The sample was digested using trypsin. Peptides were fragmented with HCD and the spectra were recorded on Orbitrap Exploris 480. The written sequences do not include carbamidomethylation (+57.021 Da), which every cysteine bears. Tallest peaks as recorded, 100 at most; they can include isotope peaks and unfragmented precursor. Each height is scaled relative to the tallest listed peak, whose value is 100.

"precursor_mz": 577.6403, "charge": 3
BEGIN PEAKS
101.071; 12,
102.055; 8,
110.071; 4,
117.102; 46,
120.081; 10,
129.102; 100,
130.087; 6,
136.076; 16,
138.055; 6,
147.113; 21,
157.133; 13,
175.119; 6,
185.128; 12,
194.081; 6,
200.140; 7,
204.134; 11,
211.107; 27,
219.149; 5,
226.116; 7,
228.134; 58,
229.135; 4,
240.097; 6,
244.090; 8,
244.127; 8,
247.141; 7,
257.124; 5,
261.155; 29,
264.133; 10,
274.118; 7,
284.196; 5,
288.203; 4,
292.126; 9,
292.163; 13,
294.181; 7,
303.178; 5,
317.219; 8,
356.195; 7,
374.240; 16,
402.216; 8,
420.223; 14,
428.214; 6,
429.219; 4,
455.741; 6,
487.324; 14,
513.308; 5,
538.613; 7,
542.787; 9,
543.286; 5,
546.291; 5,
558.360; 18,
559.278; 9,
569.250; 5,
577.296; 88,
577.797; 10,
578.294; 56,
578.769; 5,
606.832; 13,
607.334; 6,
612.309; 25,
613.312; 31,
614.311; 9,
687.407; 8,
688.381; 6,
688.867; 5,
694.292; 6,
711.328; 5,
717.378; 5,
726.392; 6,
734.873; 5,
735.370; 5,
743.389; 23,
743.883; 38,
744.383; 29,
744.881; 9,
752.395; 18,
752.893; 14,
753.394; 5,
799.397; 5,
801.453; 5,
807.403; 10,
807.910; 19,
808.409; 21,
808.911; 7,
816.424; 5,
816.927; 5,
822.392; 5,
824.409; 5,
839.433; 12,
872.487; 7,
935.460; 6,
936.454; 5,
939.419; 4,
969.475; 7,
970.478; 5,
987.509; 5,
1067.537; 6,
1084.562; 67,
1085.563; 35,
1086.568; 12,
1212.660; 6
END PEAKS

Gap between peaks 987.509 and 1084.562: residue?
The gap comes to 97.053. The residue that fits is proline (P), residue mass 97.053.

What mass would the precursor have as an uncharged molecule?
1729.899 Da, i.e. (m/z − 1.00728) × 3.

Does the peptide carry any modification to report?
No, nothing to report.

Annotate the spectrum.
147.113 is y1 +K | 261.155 is y2 +N | 374.240 is y3 +L | 487.324 is y4 +L | 558.360 is y5 +A | 687.407 is y6 +E | 801.453 is y7 +N | 872.487 is y8 +A | 987.509 is y9 +D | 1084.562 is y10 +P | 542.787 is y10^2 | 1212.660 is y11 +K | 606.832 is y11^2 | 752.395 is y13^2 +QY | 816.424 is y14^2 +Q | 228.134 is b2 +VQ | 356.195 is b3 +Q | 129.102 is y1-18 | 130.087 is y1-17 | 244.127 is y2-17 | 1067.537 is y10-17 | 743.389 is y13-18^2 | 743.883 is y13-17^2 | 807.910 is y14-17^2 | 211.107 is b2-17 | 726.392 is b6-18 | 200.140 is a2 | 157.133 is AL-28 internal | 185.128 is AL internal | 257.124 is QQ internal | 420.223 is QYK internal | 428.214 is NEAL internal | 101.071 is imm(Q) | 102.055 is imm(E) | 136.076 is imm(Y) | 229.135 is b2 isotope | 543.286 is y10^2 isotope | 607.334 is y11^2 isotope | 744.383 is y13-17^2 isotope | 744.881 is y13-17^2 2nd isotope | 752.893 is y13^2 isotope | 753.394 is y13^2 2nd isotope | 808.409 is y14-17^2 isotope | 808.911 is y14-17^2 2nd isotope | 816.927 is y14^2 isotope | 1085.563 is y10 isotope | 1086.568 is y10 2nd isotope

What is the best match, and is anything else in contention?
VQQYKPDANEALLNK - 99%

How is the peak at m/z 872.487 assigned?
The peak at m/z 872.487 is assigned to y8, which represents the last 8 residues (ANEALLNK), charge 1+.